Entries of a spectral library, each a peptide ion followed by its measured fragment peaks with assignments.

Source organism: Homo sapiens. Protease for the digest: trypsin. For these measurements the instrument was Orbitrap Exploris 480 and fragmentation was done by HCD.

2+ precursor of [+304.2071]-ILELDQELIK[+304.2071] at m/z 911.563
110.071(21%); 120.081(28%); 136.076(22%); 141.102(6%); 159.076(7%);
169.097(10%); 173.150(9%); 175.119(12%); 199.071(7%); 199.108(6%);
213.087(10%); 217.133(11%); 227.103(7%); 230.170(71%); 243.134(11%);
245.129(8%); 248.194(6%); 258.145(16%); 284.160(15%); 286.140(63%);
305.214(53%) [cleaved tag]; 312.155(25%); 314.149(6%); 323.225(11%); 327.130(12%);
332.160(7%); 385.208(21%); 388.288(18%); 390.304(29%) [a1]; 418.298(62%) [b1];
441.198(16%); 442.229(10%); 450.318(6%); 451.320(100%) [y1]; 519.345(7%);
531.383(20%) [b2]; 552.368(31%); 564.404(32%) [y2]; 605.395(7%); 660.425(37%) [b3];
667.395(23%); 677.488(16%) [y3]; 680.428(6%); 737.413(6%); 748.419(8%);
757.369(8%); 773.509(13%) [b4]; 780.478(9%); 806.531(8%) [y4]; 824.435(7%);
867.510(16%); 888.537(34%) [b5]; 934.589(11%) [y5]; 1016.595(14%) [b6]; 1049.619(7%) [y6];
1066.560(12%); 1111.632(18%); 1145.638(30%) [b7]; 1162.699(6%) [y7]; 1258.723(19%) [b8];
1279.730(7%); 1371.813(7%) [b9]; 1665.996(8%); 1667.002(15%)
Confidence: 99%

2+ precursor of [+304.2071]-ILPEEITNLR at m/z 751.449
110.071(100%); 112.087(3%) [imm. R-17]; 120.081(9%); 136.076(26%); 158.092(6%) [y1-17];
175.119(28%) [y1]; 213.087(4%); 216.098(4%); 227.103(10%); 230.170(19%);
242.150(4%); 247.108(5%); 271.176(5%) [y2-17]; 288.203(6%) [y2]; 305.214(22%) [cleaved tag];
356.145(19%) [int PEE]; 385.219(7%) [y3-17]; 390.303(18%) [a1]; 402.246(4%) [y3]; 404.283(9%);
418.298(41%) [b1]; 441.234(4%); 451.320(6%); 468.278(7%); 469.229(13%) [int LPEE];
491.315(5%); 503.293(4%) [y4]; 513.293(4%); 516.310(10%); 531.382(28%) [b2];
539.315(4%); 596.336(4%); 616.378(14%) [y5]; 665.357(9%); 683.368(14%);
684.319(4%) [int PEEITN]; 719.426(16%); 720.429(22%); 726.410(4%); 736.395(5%);
745.420(13%) [y6]; 754.405(24%); 757.478(7%) [b4]; 818.495(6%); 819.498(9%);
867.489(7%); 886.522(12%) [b5]; 905.546(4%); 932.536(9%); 933.540(20%);
954.490(4%) [y8-17]; 971.516(23%) [y8]; 1084.599(13%) [y9]; 1272.728(6%); 1302.748(4%);
1303.750(4%); 1327.742(6%); 1328.748(9%); 1329.749(15%); 1344.766(21%);
1345.769(46%); 1346.773(72%); 1347.775(80%); 1374.767(4%)
Confidence: 99%